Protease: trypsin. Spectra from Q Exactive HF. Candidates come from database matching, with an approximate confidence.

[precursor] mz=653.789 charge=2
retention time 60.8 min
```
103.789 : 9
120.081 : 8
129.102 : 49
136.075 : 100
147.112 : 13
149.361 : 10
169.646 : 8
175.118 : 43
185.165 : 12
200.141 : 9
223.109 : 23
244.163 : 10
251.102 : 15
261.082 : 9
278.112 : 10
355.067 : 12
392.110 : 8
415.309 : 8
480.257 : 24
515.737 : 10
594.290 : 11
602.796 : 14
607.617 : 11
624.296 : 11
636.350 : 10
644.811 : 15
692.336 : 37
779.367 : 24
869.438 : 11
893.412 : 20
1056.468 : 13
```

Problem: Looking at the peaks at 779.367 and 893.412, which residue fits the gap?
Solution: The gap equals 114.045 and corresponds to asparagine (N), which has a residue mass of 114.043.

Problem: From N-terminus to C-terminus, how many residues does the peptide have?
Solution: Residue count: 11.

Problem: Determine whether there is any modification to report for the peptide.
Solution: No modification to report.

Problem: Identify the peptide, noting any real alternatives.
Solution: YSYNSPDSFAR
Match probability: 99%
Other possibilities: none found

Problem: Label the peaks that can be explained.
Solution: [(120.081, "Imm-F"), (136.075, "Imm-Y"), (175.118, "y1"), (223.109, "a2"), (251.102, "b2"), (278.112, "internal YN"), (480.257, "y4"), (692.336, "y6"), (779.367, "y7"), (893.412, "y8"), (1056.468, "y9")]

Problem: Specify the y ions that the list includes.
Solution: y1, y4, y6, y7, y8 and y9.